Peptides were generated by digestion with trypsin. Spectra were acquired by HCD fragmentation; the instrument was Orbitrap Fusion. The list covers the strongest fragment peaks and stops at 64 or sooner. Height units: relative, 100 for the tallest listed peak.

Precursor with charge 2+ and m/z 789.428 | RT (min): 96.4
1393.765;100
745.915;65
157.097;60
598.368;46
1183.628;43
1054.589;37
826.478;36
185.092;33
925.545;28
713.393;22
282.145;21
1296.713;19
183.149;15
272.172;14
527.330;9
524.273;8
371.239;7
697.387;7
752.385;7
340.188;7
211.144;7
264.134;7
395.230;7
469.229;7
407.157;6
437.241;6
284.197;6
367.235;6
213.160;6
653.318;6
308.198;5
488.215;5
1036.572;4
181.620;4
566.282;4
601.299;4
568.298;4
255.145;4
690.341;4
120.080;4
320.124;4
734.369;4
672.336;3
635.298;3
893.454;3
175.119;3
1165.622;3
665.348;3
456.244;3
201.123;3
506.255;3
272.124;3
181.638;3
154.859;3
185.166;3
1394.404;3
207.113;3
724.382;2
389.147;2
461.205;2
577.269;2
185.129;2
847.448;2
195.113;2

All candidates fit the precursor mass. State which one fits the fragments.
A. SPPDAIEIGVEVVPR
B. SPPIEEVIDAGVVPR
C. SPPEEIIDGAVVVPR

Answer: B

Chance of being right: 99%
Assignments:
y1: 175.119
y2: 272.172
y3: 371.239
y5: 527.330
y6: 598.368
y7: 713.393
y8: 826.478
y9: 925.545
y10: 1054.589
y11: 1183.628
y12: 1296.713
y13: 1393.765
y13^2: 697.387
y14^2: 745.915
b2: 185.092
b3: 282.145
b4: 395.230
b5: 524.273
b6: 653.318
b7: 752.385
y2-17: 255.145
y10-18: 1036.572
y11-18: 1165.622
b3-18: 264.134
b6-18: 635.298
b7-18: 734.369
b8-18: 847.448
a2: 157.097
a4: 367.235
a7: 724.382
internal PI-28: 183.149
internal VI-28: 185.166
internal PP: 195.113
internal PI: 211.144
internal VI: 213.160
internal PPI: 308.198
internal PIE: 340.188
internal PPIE: 437.241
internal PIEE: 469.229
internal PPIEE: 566.282
internal PIEEV: 568.298
internal PPIEEV: 665.348